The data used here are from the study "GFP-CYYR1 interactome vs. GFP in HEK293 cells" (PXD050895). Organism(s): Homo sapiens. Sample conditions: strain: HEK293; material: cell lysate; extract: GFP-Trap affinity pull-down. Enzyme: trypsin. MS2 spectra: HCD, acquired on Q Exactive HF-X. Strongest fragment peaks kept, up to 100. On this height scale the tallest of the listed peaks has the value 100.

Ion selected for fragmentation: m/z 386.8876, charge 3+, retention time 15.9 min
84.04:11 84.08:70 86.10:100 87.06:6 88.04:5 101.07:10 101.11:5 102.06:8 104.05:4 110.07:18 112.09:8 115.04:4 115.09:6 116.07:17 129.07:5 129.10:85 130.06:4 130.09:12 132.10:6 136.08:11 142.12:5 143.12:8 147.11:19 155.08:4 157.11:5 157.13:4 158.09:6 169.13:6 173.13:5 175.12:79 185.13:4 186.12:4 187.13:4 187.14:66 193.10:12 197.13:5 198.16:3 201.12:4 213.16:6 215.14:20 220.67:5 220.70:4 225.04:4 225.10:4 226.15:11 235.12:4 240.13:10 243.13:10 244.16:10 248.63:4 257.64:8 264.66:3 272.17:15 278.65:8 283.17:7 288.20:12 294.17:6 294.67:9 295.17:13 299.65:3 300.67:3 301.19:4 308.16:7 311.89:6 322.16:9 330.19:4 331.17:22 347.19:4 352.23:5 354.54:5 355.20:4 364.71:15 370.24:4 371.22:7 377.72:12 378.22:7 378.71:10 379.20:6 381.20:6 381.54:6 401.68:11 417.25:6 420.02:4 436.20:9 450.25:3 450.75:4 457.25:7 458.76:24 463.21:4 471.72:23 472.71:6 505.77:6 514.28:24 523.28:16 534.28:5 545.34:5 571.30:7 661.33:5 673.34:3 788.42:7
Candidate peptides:
- LEKENKELR [99%]
Mods: none; Monoisotopic mass: 1157.6404 Da; Precursor mass error: +0.5 ppm; Share of listed intensity explained: 38%; Cleavages seen: 8 of 8; From protein: Dynamin-like GTPase OPA1, mitochondrial (OPA1, O60313); Residues: 236-244; Order not fixed by the main ion series: none
Peak labels: [(84.04, "Imm-E-H2O"), (84.08, "Imm-K-NH3"), (86.10, "Imm-L/I"), (87.06, "Imm-N"), (101.11, "Imm-K"), (102.06, "Imm-E"), (112.09, "Imm-R-NH3"), (157.11, "y1-H2O"), (158.09, "y1-NH3"), (175.12, "y1"), (215.14, "a2"), (243.13, "b2"), (264.66, "y4-NH3^2"), (288.20, "y2"), (330.19, "y5^2"), (417.25, "y3"), (450.25, "y7-NH3^2"), (450.75, "y7-NH3^2 M+1"), (458.76, "y7^2"), (514.28, "y8-H2O^2"), (523.28, "y8^2"), (545.34, "y4"), (788.42, "y6")]